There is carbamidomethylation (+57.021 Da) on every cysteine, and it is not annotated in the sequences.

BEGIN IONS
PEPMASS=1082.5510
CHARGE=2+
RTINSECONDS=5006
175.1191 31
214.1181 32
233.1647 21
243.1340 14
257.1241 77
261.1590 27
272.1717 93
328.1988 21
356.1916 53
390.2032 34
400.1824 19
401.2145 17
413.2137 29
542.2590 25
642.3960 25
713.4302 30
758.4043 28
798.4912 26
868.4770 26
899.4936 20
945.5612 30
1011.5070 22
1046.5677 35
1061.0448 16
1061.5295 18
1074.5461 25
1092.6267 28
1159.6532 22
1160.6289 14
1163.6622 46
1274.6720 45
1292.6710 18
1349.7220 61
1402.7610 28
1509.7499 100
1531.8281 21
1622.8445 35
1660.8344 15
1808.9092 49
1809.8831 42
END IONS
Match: (carb)-VNVGEICGEAFFGVLKEPR, probable, 90%
Calculated mass: 2163.0783 Da | Mass error: +4.2 ppm | Matched intensity: 67% | Cleavages seen: 15 of 18 | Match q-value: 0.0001 | Protein match: MARVEL domain-containing protein (DPMN_004830, A0A9D4MP70) | Taxon: Dreissena polymorpha | Measured neutral mass: 2163.087 Da | Residues the ladder does not order: G8-E9, G13-V14, L15-K16
Ion assignments: {"1509.7499": "y13+", "272.1717": "y2+", "257.1241": "b2+", "1349.7220": "y12+", "356.1916": "b3+", "1808.9092": "y16+", "1163.6622": "y10+", "1274.6720": "y11-H2O+", "1622.8445": "y14+", "214.1181": "internal NV", "175.1191": "y1+", "945.5612": "y8+", "413.2137": "b4+", "1092.6267": "y9+", "798.4912": "y7+", "642.3960": "y5+", "542.2590": "b5+", "1011.5070": "y18++", "328.1988": "a3+", "400.1824": "internal NVGE", "401.2145": "y3+", "243.1340": "internal EI"}

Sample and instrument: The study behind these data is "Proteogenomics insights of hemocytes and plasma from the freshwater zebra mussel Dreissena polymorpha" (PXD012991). Biological source: Dreissena polymorpha. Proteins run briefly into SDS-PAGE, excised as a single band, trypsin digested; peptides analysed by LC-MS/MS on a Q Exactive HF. Cleaved with trypsin.